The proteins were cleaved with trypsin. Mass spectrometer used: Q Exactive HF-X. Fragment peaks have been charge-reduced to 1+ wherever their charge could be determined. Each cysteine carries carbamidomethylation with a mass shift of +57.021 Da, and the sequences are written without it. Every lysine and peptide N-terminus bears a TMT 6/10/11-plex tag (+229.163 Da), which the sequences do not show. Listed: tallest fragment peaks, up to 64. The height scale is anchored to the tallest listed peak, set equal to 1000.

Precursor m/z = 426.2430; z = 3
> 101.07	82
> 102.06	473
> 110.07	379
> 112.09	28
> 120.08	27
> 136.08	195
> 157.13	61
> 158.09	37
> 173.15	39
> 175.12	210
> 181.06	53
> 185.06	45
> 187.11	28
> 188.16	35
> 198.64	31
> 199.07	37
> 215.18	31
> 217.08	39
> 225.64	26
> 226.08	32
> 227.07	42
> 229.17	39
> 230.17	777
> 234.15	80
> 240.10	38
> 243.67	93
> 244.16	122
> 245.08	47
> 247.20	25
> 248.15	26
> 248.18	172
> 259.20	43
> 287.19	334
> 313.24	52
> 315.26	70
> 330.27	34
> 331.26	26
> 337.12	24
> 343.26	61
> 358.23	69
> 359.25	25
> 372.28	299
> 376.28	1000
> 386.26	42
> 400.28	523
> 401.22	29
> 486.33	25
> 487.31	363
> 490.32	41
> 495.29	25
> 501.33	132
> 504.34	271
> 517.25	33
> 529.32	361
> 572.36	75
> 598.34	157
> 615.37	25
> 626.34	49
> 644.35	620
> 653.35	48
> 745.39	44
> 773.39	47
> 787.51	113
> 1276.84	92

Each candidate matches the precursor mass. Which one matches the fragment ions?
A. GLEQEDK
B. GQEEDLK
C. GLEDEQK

Option C: GLEDEQK. b and y ions that find a matching peak: 4 for A, 2 for B and 7 for C.

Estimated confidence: almost certain, 99%
Annotation:
m/z 101.07: Q immonium
m/z 102.06: E immonium
m/z 217.08: internal-ED-CO
m/z 227.07: internal-ED-H2O
m/z 230.17: whole tag
m/z 244.16: y2-NH3++
m/z 245.08: internal-ED
m/z 259.20: a1
m/z 287.19: b1
m/z 359.25: y1-NH3
m/z 372.28: a2
m/z 376.28: y1
m/z 400.28: b2
m/z 486.33: y2-H2O
m/z 487.31: y2-NH3
m/z 501.33: a3
m/z 504.34: y2
m/z 529.32: b3
m/z 615.37: y3-H2O
m/z 626.34: b4-H2O
m/z 644.35: b4
m/z 745.39: a5
m/z 773.39: b5